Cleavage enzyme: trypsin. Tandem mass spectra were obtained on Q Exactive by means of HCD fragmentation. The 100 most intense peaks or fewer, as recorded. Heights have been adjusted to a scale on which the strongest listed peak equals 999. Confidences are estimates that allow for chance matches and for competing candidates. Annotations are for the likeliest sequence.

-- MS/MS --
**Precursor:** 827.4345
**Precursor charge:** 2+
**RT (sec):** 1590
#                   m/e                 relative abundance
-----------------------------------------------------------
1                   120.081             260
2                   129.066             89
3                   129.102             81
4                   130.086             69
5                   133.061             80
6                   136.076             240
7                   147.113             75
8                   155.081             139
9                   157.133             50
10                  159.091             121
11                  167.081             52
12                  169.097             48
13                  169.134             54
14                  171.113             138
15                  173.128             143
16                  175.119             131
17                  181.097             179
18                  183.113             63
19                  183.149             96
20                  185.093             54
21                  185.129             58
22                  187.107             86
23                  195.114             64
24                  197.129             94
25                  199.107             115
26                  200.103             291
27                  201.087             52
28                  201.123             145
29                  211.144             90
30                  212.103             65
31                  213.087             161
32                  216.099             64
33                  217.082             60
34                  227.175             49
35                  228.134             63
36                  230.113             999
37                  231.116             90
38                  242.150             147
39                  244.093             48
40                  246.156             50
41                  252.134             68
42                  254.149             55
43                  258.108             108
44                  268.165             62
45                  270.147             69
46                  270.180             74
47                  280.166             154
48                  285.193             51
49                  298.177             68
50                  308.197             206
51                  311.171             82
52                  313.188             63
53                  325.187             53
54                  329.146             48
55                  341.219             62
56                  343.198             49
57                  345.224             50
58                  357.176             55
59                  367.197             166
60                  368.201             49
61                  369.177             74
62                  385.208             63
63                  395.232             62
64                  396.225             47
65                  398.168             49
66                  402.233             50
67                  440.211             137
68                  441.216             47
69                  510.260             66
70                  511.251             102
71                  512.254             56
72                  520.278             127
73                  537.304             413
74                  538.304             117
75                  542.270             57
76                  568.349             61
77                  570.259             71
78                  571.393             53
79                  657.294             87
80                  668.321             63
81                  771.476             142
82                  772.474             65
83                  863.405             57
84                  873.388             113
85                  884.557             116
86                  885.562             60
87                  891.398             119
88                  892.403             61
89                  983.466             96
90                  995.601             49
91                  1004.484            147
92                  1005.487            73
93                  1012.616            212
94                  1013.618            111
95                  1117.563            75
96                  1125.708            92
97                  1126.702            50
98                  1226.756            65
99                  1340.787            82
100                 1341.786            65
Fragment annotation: 133.061 y1 +N, 230.113 y2 +P, 343.198 y3 +L, 537.304 y5 +PP, 570.259 b5, 657.294 b6 +S, 891.398 b8 +SF, 1004.484 b9 +I, 1117.563 b10 +L, 212.103 y2-H2O, 213.087 y2-NH3, 325.187 y3-H2O, 520.278 y5-NH3, 873.388 b8-H2O, 542.270 a5, 863.405 a8, 308.197 internal-LPP, 120.081 F immonium, 231.116 y2 13C, 538.304 y5 13C, 892.403 b8 13C, 1005.487 b9 13C
ID: DFLGHSSFILPPLPN
How sure: almost certain
Modifications: none; Chemical formula: C79H116N18O21; Intensity explained: 34%; Bonds covered: 8 of 14; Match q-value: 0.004